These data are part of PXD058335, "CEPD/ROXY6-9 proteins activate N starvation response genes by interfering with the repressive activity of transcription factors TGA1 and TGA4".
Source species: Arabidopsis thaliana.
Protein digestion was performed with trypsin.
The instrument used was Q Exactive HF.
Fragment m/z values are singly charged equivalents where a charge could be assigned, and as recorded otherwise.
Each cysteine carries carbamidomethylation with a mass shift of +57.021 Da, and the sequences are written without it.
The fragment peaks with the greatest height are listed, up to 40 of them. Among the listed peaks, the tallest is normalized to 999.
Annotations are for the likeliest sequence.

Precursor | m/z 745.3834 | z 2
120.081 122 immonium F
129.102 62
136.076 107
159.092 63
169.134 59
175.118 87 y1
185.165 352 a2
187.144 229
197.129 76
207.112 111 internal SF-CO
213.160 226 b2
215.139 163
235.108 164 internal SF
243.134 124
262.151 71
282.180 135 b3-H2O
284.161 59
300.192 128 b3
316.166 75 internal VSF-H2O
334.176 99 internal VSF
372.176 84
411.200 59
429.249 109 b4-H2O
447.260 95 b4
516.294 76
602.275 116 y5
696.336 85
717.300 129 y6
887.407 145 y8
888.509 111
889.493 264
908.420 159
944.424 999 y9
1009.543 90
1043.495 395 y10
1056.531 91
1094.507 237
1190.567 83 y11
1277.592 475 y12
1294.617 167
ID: IVSFVGGIDLCD[-18.0106]GR
Conf.: likely
Other possibilities: IVSFVGGLDLCD[-18.0106]GR (unlikely)
The sequence fits with Ile and with Leu.
Observed mass: 1488.752 Da